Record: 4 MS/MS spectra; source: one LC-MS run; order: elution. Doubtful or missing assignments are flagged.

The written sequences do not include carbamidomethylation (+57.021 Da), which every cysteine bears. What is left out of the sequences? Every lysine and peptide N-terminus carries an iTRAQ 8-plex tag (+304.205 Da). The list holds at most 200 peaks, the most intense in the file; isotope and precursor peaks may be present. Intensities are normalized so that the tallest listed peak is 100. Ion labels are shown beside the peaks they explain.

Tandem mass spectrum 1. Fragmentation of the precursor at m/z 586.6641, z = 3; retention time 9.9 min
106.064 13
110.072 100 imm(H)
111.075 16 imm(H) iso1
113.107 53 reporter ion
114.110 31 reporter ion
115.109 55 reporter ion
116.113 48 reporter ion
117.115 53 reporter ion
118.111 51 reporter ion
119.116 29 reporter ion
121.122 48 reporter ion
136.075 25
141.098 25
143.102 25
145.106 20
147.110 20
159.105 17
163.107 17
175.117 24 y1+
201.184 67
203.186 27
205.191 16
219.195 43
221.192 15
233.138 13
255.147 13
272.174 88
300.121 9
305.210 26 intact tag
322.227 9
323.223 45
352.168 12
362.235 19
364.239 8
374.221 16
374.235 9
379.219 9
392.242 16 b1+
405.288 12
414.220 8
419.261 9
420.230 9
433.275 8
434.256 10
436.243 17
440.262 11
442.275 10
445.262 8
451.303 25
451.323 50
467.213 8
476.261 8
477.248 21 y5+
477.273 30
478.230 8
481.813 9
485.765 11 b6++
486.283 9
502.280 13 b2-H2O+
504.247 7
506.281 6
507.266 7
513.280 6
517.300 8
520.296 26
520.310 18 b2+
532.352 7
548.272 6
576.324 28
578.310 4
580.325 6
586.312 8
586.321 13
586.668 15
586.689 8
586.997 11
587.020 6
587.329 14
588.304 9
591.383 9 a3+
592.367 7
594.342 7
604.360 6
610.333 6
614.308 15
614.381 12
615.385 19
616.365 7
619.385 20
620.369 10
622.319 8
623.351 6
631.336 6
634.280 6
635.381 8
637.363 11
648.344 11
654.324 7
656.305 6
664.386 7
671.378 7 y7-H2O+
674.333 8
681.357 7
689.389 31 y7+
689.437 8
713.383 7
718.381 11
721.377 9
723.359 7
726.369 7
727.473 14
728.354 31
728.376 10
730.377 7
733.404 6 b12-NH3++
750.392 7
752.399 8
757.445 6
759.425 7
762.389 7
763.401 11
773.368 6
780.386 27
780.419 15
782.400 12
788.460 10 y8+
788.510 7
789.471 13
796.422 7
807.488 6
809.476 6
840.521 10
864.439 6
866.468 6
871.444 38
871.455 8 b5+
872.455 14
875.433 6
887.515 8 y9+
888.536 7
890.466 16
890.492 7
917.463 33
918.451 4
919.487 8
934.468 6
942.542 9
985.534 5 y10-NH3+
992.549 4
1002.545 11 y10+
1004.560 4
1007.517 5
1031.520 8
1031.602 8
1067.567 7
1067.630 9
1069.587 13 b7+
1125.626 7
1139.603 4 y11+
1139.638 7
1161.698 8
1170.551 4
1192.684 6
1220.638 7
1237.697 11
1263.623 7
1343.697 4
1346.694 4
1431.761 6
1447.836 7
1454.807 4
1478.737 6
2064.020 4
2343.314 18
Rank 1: SQVHDVVLVGGSTR (0.90)
Chemical formula: C68[13C]7H128N23[15N]O24 | Theoretical neutral mass: 1756.9739 Da | Measured neutral mass: 1756.970 Da

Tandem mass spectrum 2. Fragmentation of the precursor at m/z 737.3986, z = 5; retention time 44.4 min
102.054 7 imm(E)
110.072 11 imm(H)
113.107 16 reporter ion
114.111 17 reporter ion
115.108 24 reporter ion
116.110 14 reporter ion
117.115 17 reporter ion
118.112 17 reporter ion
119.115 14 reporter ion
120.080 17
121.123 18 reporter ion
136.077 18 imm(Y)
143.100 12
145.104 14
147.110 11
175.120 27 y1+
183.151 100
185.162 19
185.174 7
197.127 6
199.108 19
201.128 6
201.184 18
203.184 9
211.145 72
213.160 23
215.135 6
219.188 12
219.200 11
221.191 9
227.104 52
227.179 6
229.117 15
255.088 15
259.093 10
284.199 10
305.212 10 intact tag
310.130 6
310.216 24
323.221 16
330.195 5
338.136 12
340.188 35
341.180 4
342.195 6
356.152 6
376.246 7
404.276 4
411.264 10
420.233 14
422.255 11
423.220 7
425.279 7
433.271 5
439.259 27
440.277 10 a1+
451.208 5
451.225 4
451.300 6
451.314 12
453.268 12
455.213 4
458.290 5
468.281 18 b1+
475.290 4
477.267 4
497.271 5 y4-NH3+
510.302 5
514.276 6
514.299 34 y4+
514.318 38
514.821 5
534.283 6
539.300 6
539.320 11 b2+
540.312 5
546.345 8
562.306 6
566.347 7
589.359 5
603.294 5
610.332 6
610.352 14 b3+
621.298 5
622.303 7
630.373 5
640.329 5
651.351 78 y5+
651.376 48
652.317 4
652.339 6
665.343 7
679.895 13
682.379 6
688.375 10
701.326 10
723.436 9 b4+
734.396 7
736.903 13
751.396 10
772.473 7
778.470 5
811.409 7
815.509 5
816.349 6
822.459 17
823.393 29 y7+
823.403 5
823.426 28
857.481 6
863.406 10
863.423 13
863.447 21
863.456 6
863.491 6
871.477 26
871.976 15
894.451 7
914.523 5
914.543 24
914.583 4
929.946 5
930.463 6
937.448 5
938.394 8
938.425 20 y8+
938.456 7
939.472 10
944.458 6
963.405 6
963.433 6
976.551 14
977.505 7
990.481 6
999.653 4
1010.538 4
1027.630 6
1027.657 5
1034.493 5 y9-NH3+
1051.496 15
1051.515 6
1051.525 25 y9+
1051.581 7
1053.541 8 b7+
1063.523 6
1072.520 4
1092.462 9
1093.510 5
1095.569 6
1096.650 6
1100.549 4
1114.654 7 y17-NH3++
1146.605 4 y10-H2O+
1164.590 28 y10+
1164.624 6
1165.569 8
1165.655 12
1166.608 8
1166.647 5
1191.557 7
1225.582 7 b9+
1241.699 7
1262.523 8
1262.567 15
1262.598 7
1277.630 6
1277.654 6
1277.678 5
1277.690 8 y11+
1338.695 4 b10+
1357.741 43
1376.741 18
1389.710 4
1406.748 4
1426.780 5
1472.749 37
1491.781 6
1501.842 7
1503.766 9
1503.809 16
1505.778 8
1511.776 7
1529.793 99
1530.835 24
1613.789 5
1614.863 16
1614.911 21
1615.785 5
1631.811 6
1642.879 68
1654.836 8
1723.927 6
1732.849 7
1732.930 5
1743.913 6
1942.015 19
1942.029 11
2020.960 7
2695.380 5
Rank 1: YAAISQDN[+0.9840]GLVPIVEPKILLDGDHPIER selected as M+1 (0.80); YAAISQ[+0.9840]DN[+0.9840]GLVPIVEPKILLDGDHPIER (0.05)
From protein: fructose-bisphosphate aldolase (Ahy_B07g088142, A0A444YDS8) | Measured neutral mass: 3681.957 Da (M+1 peak)

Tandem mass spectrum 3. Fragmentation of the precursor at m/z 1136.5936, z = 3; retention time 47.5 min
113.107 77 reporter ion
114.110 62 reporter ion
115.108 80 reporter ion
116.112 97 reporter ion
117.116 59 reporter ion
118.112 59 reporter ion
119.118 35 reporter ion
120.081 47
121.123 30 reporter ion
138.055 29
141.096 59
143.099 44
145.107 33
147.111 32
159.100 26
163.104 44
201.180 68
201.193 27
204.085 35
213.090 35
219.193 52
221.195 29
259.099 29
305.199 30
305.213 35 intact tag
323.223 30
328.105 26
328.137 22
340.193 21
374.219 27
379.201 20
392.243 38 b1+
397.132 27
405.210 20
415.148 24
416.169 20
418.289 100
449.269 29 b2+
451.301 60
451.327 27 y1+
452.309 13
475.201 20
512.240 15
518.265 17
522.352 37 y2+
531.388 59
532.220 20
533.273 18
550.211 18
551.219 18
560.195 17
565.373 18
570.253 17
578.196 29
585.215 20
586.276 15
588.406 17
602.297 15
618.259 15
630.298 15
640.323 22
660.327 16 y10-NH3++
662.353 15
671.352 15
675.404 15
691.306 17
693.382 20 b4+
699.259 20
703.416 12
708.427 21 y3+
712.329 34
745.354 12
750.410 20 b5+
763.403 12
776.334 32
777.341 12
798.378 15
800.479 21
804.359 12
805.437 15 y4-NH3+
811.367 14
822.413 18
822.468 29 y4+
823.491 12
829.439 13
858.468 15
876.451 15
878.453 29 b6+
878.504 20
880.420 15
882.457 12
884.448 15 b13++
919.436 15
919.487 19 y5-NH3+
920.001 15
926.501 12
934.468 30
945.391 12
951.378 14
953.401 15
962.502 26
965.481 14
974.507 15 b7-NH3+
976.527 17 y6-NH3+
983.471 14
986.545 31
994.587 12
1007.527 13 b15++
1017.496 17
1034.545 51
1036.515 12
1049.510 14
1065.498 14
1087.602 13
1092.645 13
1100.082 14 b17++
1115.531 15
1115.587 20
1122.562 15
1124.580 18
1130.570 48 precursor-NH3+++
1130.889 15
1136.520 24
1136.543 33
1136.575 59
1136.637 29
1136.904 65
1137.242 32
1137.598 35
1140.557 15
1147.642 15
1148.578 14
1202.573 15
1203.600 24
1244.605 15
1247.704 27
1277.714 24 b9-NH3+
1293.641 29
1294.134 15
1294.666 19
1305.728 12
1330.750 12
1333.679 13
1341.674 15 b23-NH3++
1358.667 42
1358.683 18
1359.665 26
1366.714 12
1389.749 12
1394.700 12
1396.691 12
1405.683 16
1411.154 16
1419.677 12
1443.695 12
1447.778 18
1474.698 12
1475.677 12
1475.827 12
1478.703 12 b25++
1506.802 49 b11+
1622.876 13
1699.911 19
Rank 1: SGPFGQIFRPDNFVFGQSGAGNNWAK selected as M+1 (0.45); SGPFGQIFRPDNFVFGQSGAGN[+0.9840]NWAK (0.20); SGPFGQIFRPDN[+0.9840]FVFGQSGAGNNWAK (0.05)
Measured neutral mass: 3406.759 Da (M+1 peak)

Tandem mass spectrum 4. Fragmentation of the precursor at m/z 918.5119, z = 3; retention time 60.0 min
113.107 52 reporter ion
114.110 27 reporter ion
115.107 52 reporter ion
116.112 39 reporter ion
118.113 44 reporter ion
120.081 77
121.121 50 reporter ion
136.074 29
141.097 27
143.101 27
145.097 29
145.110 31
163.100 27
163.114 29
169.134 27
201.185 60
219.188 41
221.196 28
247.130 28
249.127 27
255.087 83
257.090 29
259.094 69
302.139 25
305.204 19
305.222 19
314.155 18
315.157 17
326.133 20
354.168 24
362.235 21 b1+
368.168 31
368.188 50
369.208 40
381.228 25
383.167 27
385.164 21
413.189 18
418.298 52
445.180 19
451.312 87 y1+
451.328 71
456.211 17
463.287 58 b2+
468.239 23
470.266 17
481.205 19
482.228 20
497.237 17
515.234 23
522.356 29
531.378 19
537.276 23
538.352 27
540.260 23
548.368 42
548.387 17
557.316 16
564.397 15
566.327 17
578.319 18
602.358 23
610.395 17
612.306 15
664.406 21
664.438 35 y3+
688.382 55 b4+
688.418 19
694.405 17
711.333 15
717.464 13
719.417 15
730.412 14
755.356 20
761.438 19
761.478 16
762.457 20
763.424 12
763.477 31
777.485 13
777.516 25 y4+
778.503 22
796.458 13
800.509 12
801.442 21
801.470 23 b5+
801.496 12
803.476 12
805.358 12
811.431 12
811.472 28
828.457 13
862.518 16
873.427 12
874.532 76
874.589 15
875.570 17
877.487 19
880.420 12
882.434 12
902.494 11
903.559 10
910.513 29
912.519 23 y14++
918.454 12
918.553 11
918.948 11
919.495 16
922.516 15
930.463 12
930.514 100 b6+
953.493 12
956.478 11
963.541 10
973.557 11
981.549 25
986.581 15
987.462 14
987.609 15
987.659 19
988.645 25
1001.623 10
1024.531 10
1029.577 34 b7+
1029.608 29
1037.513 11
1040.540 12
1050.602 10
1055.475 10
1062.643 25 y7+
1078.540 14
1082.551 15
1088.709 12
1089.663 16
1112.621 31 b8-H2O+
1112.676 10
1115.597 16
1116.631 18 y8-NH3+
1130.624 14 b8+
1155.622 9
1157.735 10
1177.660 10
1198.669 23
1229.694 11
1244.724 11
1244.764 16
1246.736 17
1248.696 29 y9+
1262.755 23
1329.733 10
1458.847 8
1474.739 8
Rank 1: GTPQIEVTFEVDAN[+0.9840]GILNVK (0.90)
Chemical formula: C109[13C]14H201N29[15N]2O39 | Theoretical neutral mass: 2752.5108 Da | Measured neutral mass: 2752.514 Da

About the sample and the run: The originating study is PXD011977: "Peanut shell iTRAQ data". Sample source (organism): Arachis hypogaea. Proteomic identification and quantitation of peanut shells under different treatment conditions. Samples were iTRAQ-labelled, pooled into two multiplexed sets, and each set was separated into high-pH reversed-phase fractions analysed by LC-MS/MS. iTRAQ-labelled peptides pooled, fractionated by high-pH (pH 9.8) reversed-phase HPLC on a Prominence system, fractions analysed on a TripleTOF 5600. Sample details: run type: fraction series; material: shell; extract: high-pH reversed-phase peptide fraction; itraq channels: mixed treatment conditions. Cleaved with trypsin. Measured on TripleTOF 5600.